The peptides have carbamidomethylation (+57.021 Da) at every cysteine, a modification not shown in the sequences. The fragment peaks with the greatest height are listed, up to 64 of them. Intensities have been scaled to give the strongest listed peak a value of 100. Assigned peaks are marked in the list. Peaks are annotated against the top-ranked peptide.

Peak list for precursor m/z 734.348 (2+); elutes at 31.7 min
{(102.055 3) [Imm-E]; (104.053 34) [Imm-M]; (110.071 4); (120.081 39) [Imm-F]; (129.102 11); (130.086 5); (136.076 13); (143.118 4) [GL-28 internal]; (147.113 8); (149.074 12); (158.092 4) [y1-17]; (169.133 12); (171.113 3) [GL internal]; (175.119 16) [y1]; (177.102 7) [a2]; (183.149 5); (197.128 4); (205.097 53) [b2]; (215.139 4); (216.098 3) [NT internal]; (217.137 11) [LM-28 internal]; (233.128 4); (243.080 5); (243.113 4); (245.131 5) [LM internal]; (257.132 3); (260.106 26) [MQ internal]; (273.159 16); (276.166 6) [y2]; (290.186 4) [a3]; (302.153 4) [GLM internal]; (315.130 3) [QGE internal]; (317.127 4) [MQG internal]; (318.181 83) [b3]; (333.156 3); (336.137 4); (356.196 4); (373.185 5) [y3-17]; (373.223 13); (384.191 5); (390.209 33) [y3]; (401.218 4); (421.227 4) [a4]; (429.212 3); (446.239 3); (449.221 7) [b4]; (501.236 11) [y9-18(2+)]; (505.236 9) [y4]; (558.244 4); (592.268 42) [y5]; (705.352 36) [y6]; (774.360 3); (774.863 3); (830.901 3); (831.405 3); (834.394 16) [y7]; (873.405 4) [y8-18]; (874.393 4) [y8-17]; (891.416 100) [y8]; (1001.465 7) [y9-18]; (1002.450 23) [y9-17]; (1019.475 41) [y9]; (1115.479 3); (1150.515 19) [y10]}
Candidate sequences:
* FGLMQGEISDNTR: very high, 99%
Modifications: none | Molecular formula: C61H98N18O22S | Theoretical neutral mass: 1466.6824 Da | Source protein: Chemotaxis protein CheW (cheW, B6EJB3) | Measured neutral mass: 1466.681 Da | Stretches of unproven order: F1-G2

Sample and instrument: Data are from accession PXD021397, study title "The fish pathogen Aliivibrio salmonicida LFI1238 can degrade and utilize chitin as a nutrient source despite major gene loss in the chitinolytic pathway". Organism: Aliivibrio salmonicida LFI1238. Sample conditions: strain: LFI1238; medium: minimal medium with 1% beta-chitin as sole carbon source; time: mid-exponential phase. Proteins were digested with trypsin. The measurements used Q Exactive as the mass spectrometer and HCD for fragmentation.